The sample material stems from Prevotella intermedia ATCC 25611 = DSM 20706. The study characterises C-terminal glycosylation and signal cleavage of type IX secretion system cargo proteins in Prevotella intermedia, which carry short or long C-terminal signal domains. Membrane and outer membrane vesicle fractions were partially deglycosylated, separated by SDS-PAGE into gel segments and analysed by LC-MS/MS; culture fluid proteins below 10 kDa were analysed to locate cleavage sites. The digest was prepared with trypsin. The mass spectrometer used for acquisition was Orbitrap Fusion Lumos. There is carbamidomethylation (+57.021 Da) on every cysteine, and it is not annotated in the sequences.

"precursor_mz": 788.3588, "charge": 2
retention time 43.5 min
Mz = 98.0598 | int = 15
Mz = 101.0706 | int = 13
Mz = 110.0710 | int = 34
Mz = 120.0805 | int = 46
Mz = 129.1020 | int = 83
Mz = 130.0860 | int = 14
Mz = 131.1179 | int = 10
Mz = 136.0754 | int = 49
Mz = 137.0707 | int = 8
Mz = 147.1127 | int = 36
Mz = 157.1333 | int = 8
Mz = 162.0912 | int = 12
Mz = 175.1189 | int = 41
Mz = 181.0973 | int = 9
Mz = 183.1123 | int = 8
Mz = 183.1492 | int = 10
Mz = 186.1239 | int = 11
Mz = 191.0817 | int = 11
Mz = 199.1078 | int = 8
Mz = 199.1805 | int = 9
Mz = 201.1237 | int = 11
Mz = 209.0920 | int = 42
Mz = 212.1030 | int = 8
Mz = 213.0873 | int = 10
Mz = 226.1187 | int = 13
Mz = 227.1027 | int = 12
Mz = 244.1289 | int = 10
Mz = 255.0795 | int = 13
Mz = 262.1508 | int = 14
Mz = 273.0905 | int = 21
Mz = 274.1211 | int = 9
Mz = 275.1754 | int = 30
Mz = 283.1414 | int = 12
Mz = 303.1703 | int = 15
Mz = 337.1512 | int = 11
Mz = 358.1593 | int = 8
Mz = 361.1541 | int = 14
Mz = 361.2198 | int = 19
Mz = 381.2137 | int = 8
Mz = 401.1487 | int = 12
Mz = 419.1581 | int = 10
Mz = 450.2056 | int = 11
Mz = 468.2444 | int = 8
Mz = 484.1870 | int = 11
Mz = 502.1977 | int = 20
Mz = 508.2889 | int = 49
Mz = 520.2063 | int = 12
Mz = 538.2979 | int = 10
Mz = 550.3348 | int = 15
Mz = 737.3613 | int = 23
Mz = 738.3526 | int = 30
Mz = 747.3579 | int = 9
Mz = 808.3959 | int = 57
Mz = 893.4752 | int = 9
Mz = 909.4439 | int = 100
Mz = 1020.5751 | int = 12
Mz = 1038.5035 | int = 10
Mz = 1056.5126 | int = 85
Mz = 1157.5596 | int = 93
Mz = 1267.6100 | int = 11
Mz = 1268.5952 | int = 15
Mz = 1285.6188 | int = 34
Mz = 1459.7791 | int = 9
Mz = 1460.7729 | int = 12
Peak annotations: 909.4439 y(8), 1157.5596 y(10), 1056.5126 y(9), 808.3959 y(7), 508.2889 y(4), 120.0805 F immonium, 175.1189 y(1), 1285.6188 y(11), 737.3613 y(6), 273.0905 b(2)-H2O, 502.1977 b(4)-H2O, 361.2198 y(3), 1268.5952 y(11)-NH3, 101.0706 Q immonium, 520.2063 b(4), 401.1487 b(3)-H2O, 227.1027 b(2)-CH4SO, 1267.6100 y(11)-H2O, 419.1581 b(3), 1038.5035 y(9)-H2O
Candidates:
  [+42.0106]-M[+15.9949]TQTFTANDFSVR	85%
Mods: acetylation on the N-terminus and oxidation on M1 | Elemental formula: C67H102N18O24S | Mass error: -0.3 ppm | Intensity explained: 49% | Neutral mass: 1574.703 Da | Order not shown by the fragments: M1-T2, N8-D9, S11-V12